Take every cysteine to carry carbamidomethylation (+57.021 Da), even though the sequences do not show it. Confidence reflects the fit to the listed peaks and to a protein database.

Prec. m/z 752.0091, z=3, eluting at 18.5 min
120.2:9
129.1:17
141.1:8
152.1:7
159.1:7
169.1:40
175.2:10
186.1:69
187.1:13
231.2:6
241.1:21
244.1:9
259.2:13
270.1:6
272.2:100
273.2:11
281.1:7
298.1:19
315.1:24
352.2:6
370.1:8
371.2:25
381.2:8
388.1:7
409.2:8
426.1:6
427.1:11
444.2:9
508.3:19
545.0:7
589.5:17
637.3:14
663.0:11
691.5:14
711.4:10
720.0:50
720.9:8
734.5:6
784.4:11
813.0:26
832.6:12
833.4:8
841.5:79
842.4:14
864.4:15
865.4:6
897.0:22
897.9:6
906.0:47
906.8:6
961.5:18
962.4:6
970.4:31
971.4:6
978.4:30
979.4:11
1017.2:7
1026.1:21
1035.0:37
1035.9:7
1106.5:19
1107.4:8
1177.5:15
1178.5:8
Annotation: immonium F at 120.2, b2-NH3 at 169.1, y1 at 175.2, b2 at 186.1, y2 at 272.2, b3-NH3 at 298.1, b3 at 315.1, y3 at 371.2, b4-H2O at 426.1, b4-NH3 at 427.1, b4 at 444.2, y4 at 508.3, y10++ at 589.5, y5 at 637.3, y11++ at 663.0, y12++ at 691.5, y13++ at 720.0, y14++ at 784.4, y15++ at 813.0, y16++ at 841.5, y7 at 864.4, y7 isotope at 865.4, y17-H2O++ at 897.0, y17++ at 906.0, y8-NH3 or y18-H2O++ at 961.5, y18++ at 970.4, y8 at 978.4, y8 isotope at 979.4, y19-H2O++ at 1026.1, y19++ at 1035.0, y9 at 1106.5, y9 isotope at 1107.4, y10 at 1177.5, y10 isotope at 1178.5
Proposed sequence: GQEEEGGEGGFAQNLNEHVPR - confident, 99%
PTMs: none; Chemical formula: C93H140N30O36; Monoisotopic mass: 2253.0047 Da; Mass error: +0.4 ppm; Matched intensity: 76%; Bonds covered: 18 of 20; Neutral mass: 2253.005 Da; Residues the ladder does not order: G1-Q2, L15-N16

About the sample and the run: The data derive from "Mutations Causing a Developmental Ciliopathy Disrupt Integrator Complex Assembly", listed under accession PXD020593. Organisms in this study: Drosophila melanogaster and Homo sapiens. Sample conditions: strain: S2. Digestion was done with trypsin. The experiment used Orbitrap Fusion as its mass spectrometer. Fragment m/z values are accurate only to about 0.5.